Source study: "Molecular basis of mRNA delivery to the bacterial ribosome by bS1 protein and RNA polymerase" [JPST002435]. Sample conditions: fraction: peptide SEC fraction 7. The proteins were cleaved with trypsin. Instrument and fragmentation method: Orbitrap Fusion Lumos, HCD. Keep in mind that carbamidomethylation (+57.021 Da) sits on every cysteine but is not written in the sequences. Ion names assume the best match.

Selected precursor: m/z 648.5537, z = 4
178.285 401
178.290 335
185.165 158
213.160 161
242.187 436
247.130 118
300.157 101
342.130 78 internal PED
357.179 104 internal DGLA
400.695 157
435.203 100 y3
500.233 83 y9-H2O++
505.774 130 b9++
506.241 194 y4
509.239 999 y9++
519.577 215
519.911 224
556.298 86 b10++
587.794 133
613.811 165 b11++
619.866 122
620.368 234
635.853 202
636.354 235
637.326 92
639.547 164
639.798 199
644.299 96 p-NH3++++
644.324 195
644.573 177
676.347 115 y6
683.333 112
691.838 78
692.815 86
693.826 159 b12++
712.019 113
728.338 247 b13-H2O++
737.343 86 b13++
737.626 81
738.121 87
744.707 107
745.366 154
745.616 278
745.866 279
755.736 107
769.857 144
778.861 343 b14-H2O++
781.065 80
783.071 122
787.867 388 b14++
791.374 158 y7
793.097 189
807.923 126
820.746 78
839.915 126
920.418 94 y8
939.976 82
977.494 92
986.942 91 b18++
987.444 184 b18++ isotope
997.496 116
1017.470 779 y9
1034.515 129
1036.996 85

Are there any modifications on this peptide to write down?
No.

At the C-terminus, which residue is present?
Lysine, written K.

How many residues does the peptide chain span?
23 residues.

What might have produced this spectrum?
IHHHGLLAMTDCSTPEDGLACQK, 0.99

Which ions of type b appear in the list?
b9, b10, b11, b12, b13, b14 and b18.

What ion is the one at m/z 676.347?
Peak at m/z 676.347, assigned y6: the last 6 residues (GLACQK), charge 1+.

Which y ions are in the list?
y3, y4, y6, y7, y8 and y9.